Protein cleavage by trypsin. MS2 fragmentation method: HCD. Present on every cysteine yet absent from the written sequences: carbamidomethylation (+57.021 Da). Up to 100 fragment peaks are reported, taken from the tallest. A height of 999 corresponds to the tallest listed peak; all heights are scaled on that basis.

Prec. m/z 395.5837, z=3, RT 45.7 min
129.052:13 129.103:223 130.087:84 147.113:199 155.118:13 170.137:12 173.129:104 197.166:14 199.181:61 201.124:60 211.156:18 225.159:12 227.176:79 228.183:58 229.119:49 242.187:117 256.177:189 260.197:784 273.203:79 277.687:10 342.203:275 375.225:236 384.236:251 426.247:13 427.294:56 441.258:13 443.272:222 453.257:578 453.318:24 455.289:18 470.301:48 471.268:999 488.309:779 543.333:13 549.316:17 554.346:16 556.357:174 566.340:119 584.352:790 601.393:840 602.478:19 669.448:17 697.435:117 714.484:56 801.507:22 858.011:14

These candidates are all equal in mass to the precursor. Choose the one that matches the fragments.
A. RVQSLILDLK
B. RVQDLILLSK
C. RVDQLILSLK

Answer: A (RVQSLILDLK).

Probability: 99%
Identified fragments:
| m/z | ion |
|---|---|
| 129.10 | y1-H2O |
| 130.09 | y1-NH3 |
| 147.11 | y1 |
| 173.13 | internal-SL-CO |
| 199.18 | internal-LI-CO |
| 201.12 | internal-SL |
| 227.18 | internal-LI |
| 228.18 | a2 |
| 229.12 | internal-LD |
| 242.19 | y2-H2O |
| 256.18 | b2 |
| 260.20 | y2 |
| 342.20 | internal-ILD |
| 375.23 | y3 |
| 384.24 | b3 |
| 427.29 | internal-SLIL |
| 443.27 | a4 |
| 453.26 | b4-H2O |
| 455.29 | internal-LILD |
| 470.30 | y4-H2O |
| 471.27 | b4 |
| 488.31 | y4 |
| 556.36 | a5 |
| 566.34 | b5-H2O |
| 584.35 | b5 |
| 601.39 | y5 |
| 697.44 | b6 |
| 714.48 | y6 |
| 801.51 | y7 |